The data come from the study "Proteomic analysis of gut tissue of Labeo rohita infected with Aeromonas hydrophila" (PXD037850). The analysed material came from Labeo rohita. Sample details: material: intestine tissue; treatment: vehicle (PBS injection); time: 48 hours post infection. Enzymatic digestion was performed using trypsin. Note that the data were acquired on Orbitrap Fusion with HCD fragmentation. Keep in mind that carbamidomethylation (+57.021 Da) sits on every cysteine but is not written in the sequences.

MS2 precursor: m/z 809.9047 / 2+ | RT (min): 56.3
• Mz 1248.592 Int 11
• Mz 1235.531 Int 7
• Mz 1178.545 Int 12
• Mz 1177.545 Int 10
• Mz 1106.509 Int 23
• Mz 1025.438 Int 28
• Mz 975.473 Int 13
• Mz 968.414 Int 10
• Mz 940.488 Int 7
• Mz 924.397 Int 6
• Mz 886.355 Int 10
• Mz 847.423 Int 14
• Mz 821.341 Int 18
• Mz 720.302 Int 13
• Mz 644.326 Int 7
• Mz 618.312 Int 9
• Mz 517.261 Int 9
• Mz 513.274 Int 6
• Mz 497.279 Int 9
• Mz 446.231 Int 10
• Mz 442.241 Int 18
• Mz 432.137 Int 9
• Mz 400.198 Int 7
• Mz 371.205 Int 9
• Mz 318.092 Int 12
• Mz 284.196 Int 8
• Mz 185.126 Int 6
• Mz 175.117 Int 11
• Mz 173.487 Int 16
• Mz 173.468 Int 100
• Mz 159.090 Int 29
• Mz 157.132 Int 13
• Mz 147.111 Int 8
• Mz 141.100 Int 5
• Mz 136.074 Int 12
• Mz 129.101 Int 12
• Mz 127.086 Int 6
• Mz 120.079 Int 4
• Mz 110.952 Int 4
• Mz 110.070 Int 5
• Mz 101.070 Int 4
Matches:
1. AIWAAMQTQTANNAK: 0.99
PTMs: none; Chemical formula: C69H111N21O22S; Share of listed intensity explained: 42%; Cleavages seen: 10 of 14; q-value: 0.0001; Order not fixed by the main ion series: A1-I2, T8-Q9, N12-A14
Annotation: imm(Q) at 101.070, y1-18 at 129.101, y1 at 147.111, a2 at 157.132, imm(W) at 159.090, b2 at 185.126, b3 at 371.205, b4 at 442.241, y4 at 446.231, b5 at 513.274, y5 at 517.261, y6 at 618.312, b6 at 644.326, y8 at 847.423, y9 at 975.473, y10 at 1106.509, y11 at 1177.545, y11 isotope at 1178.545, y12 at 1248.592